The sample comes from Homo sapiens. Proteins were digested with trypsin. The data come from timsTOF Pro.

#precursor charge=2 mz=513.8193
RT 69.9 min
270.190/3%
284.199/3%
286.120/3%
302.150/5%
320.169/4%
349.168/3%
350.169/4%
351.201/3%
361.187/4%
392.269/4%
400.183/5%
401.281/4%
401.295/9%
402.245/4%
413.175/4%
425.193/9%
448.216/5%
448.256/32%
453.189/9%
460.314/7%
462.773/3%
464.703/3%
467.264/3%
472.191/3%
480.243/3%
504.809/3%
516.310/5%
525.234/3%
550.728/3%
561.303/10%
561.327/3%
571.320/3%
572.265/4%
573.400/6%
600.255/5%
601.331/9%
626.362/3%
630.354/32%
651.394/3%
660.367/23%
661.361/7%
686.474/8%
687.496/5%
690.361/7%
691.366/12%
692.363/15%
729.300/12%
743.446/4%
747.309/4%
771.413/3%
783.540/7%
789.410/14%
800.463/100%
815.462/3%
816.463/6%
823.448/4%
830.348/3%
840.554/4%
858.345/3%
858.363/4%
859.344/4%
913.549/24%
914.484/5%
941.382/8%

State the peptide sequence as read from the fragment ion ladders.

Precursor m/z 513.8193, charge 2+, neutral mass 1025.624 Da.

Start at 19.018 (water plus a proton) and follow the y series from the C-terminus:
y ion 401.281: +382.263 = a stretch that the mass alone does not identify
y ion 516.310: +115.029 = D
y ion 630.354: +114.044 = N
y ion 743.446: +113.092 = L/I
y ion 800.463: +57.017 = G
y ion 913.549: +113.086 = L/I
The whole peptide (MH+) lies 113.08 above the last y ion, matching L/I

From a start of one proton (1.007), the b ions read from the N-terminal end:
b ion 284.199: +283.192 = a stretch that the mass alone does not identify
b ion 626.362: +342.163 = a gap (could be R + W, in either order)
Last b ion to MH+ minus water: 382.26 = a stretch that the mass alone does not identify

These singly charged ions give only part of the sequence: LLGLND[382.263]. L stands for leucine or isoleucine, which have the same mass.

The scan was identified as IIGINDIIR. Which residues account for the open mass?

The gap of 382.263 is IIR, calculated 382.269.
Total: 1025.623 Da calculated, 1025.624 Da from the precursor.

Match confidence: near certain
Interpreted peaks: b3 284.199 | GIND internal 400.183 | y3 401.281 | p-H2O^2+ 504.809 | y4 516.310 | b6 626.362 | y5 630.354 | y6 743.446 | y7 800.463 | y8 913.549